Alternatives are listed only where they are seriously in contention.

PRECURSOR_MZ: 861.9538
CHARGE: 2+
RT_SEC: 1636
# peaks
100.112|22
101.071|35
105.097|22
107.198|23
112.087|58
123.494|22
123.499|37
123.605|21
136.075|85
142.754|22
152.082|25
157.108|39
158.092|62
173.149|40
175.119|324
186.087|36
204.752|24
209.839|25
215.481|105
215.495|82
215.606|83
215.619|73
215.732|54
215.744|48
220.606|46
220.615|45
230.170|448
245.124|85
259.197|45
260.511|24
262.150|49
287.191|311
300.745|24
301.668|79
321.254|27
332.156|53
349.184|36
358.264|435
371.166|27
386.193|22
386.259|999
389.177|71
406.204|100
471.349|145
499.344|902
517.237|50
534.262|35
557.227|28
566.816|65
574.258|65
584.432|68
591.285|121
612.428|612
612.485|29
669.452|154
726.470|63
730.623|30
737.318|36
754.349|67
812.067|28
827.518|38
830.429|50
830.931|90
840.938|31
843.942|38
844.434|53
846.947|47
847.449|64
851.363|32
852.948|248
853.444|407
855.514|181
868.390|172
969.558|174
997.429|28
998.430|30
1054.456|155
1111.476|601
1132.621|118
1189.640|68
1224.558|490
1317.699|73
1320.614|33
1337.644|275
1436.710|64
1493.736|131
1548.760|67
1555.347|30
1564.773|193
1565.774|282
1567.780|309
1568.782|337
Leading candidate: (tmt)-GVILGGENYGQGSSR (near certain)
Elemental formula: C70[13C]4H120N21[15N]O25
Explained intensity: 75%
Observed mass: 1721.893 Da
Ions assigned:
b2: 386.259
b3: 499.344
b4: 612.428
y11: 1111.476
y12: 1224.558
cleaved tag: 230.170
a2: 358.264
precursor-17(2+): 853.444
y1: 175.119
b1: 287.191
y13: 1337.644
precursor-18(2+): 852.948
b7: 855.514
b8: 969.558
y8: 868.390
y10: 1054.456
b5: 669.452
a3: 471.349
y6: 591.285
b9: 1132.621
y4: 406.204
immonium Y: 136.075
y2-17: 245.124
b11: 1317.699
y4-17: 389.177
a4: 584.432
b10: 1189.640
y7: 754.349
y6-17: 574.258
y14: 1436.710
b6: 726.470
y1-17: 158.092
immonium R-17: 112.087
y3-17: 332.156
y5-17: 517.237
y2: 262.150
a1: 259.197
y1-18: 157.108
a7: 827.518
y3: 349.184
y7-17: 737.318
int GQ: 186.087
y5: 534.262
immonium Q: 101.071
y13-17: 1320.614
y8-17: 851.363
y9 13C: 998.430
y9: 997.429

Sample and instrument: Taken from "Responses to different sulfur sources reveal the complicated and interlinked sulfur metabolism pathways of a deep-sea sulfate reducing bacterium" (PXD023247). Derived from Oceanidesulfovibrio marinus. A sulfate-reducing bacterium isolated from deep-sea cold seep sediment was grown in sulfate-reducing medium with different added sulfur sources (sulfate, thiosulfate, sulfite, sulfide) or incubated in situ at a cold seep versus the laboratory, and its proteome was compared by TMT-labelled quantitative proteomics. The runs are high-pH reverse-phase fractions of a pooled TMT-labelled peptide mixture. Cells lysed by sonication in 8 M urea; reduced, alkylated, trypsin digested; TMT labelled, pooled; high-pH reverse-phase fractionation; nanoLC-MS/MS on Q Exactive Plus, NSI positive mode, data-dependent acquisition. Experimental condition: run type: fraction series; strain: CS1; material: cells. The proteins had been digested by trypsin. Instrument: Q Exactive Plus; fragmentation: HCD.